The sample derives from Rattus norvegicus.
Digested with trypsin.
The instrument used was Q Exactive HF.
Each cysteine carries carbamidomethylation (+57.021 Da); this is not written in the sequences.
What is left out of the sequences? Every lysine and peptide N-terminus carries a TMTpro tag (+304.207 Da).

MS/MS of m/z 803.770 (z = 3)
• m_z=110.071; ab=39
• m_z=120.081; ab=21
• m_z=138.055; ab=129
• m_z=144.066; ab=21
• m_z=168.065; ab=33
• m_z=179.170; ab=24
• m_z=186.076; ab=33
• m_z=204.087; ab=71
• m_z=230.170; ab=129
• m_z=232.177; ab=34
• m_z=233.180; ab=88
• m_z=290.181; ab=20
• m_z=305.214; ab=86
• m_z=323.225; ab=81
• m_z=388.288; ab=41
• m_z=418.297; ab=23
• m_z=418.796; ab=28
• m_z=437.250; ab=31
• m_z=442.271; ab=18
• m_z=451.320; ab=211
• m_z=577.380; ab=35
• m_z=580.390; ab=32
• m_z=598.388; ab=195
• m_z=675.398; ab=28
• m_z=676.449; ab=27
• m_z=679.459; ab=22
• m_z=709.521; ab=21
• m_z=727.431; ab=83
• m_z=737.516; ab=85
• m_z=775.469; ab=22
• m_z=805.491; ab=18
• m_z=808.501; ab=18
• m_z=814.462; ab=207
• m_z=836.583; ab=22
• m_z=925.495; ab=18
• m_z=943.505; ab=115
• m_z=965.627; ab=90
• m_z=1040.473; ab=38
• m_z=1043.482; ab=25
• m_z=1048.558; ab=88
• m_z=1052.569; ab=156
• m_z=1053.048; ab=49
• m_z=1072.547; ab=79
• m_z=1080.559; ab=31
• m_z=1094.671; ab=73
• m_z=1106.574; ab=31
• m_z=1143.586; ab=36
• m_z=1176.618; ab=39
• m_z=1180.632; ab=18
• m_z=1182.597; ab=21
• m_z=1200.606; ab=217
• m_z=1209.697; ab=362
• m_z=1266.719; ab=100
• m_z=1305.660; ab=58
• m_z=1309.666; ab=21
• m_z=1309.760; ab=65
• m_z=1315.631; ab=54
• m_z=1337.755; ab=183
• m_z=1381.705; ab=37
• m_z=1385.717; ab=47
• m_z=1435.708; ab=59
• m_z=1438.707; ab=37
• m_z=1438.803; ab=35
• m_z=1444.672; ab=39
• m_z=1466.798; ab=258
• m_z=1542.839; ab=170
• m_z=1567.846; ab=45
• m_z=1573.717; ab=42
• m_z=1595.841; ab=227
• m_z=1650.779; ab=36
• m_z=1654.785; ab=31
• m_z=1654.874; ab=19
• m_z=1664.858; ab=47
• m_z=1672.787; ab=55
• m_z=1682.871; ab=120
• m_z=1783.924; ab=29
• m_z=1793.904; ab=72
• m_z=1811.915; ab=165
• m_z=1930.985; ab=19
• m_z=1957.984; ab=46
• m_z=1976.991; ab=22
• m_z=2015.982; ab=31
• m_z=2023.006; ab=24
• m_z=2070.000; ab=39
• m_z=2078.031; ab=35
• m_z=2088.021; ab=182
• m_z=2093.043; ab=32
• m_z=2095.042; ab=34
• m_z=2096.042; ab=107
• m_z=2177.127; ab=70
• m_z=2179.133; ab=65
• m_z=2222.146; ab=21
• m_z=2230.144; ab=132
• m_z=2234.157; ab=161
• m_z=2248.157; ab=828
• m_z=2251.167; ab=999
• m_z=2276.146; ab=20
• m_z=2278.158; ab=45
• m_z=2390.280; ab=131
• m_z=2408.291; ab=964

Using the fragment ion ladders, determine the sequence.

In neutral form, the 3+ precursor at m/z 803.770 has a mass of 2408.288 Da.

Beginning at water plus a proton (19.018), read the y ions from the C-terminus:
y1 451.320: +432.302 = K(+304.21)
y2 598.388: +147.068 = F
y3 727.431: +129.043 = E
y4 814.462: +87.031 = S
y5 943.505: +129.043 = E
y6 1072.547: +129.042 = E
y7 1143.586: +71.039 = A
y8 1200.606: +57.020 = G
y9 1315.631: +115.025 = D
y10 1444.672: +129.041 = E
y11 1573.717: +129.045 = E
y12 1672.787: +99.070 = V
Between the last y ion and the whole peptide (MH+): 736.51 = K(+304.21) with the terminal +304.21

From a start of one proton (1.007), the b ions read from the N-terminal end:
b1 737.516: +736.509 = K(+304.21) with the terminal +304.21
b2 836.583: +99.067 = V
b3 965.627: +129.044 = E
b4 1094.671: +129.044 = E
b5 1209.697: +115.026 = D
b6 1266.719: +57.022 = G
b7 1337.755: +71.036 = A
b8 1466.798: +129.043 = E
b9 1595.841: +129.043 = E
b10 1682.871: +87.030 = S
b11 1811.915: +129.044 = E
End of the b ladder to MH+ - H2O: 579.37 = possibly F + K(+304.21)

Spectrum assigned to KVEEDGAEESEFK (calc. 2408.289 Da).

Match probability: 0.99
Peak identities:
b5 1209.70
b8 1466.80
b9 1595.84
y8 1200.61
y1 451.32
y4 814.46
y2 598.39
b7 1337.76
b11 1811.92
b10 1682.87
y5 943.51
b6 1266.72
b3 965.63
intact tag 305.21
b1 737.52
y3 727.43
y6 1072.55
b4 1094.67
b11-H2O 1793.90
a7 1309.76
y12 1672.79
y9 1315.63
b10-H2O 1664.86
a9 1567.85
y11 1573.72
y10 1444.67
y7 1143.59
a8 1438.80
y12-H2O 1654.79
a11 1783.92
b2++ 418.80
b2 836.58
immonium F 120.08
a1 709.52
y8-H2O 1182.60
a10 1654.87
y5-H2O 925.50